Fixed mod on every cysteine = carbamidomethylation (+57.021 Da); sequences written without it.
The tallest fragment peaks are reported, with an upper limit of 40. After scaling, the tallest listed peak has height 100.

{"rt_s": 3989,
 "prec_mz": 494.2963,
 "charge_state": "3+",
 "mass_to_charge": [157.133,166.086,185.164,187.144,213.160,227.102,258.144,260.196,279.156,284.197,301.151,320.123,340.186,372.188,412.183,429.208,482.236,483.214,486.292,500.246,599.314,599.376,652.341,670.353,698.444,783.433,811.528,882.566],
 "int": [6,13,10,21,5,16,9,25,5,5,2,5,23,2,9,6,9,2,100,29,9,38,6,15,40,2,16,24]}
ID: TGAAQAVALVIPELK
Confidence: 50%
Lower-ranked matches: TGAAQAVALVLPELK (prob. 50%)
The sequence fits with Ile and with Leu.
Measured neutral mass: 1479.867 Da
Identified fragments for the leading candidate:
- 185.164: internal LV-CO
- 213.160: internal LV
- 227.102: internal PE
- 260.196: y2
- 284.197: internal VAL
- 301.151: b4
- 340.186: internal IPE
- 412.183: b5-NH3
- 429.208: b5
- 482.236: b6-H2O
- 483.214: b6-NH3
- 486.292: y4
- 500.246: b6
- 599.314: b7
- 599.376: y5
- 652.341: b8-H2O
- 670.353: b8
- 698.444: y6
- 783.433: b9
- 811.528: y7
- 882.566: y8

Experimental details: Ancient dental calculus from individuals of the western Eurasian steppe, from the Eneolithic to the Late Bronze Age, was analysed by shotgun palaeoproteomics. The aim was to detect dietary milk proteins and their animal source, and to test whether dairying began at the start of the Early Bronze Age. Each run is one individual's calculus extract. Recorded for this sample: organism: Homo sapiens; material: dental calculus (ancient). Protease used: trypsin. These spectra were measured on Q Exactive HF.